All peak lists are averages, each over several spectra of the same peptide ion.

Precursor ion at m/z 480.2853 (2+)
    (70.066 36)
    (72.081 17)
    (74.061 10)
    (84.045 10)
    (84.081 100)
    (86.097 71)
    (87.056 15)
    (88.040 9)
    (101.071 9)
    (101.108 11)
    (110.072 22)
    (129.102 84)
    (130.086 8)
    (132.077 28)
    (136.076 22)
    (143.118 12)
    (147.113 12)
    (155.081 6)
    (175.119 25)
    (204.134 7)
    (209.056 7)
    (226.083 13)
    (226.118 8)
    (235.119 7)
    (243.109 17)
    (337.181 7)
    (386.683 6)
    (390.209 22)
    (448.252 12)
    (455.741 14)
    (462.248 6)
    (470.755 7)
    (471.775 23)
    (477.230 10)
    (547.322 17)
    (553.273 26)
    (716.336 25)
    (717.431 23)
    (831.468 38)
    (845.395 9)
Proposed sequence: KNGLVSSVR
Reliability: confident
Modified residues: none | Formula: C40H74N14O13 | Bond coverage: 5 of 8 | Protein match: HTH-type transcriptional regulator IscR (iscR, P0AGK8) | Taxon: Escherichia coli
Labelled peaks: 72.081 [immonium V]; 84.081 [immonium K-NH3]; 86.097 [immonium L/I]; 87.056 [immonium N]; 101.108 [a1]; 175.119 [y1]; 226.118 [b2-NH3]; 448.252 [y4]; 471.775 [parent-NH3^2+]; 547.322 [y5]; 717.431 [y7]; 831.468 [y8]

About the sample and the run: This sample is of Escherichia coli origin. MS2 fragmentation method: HCD.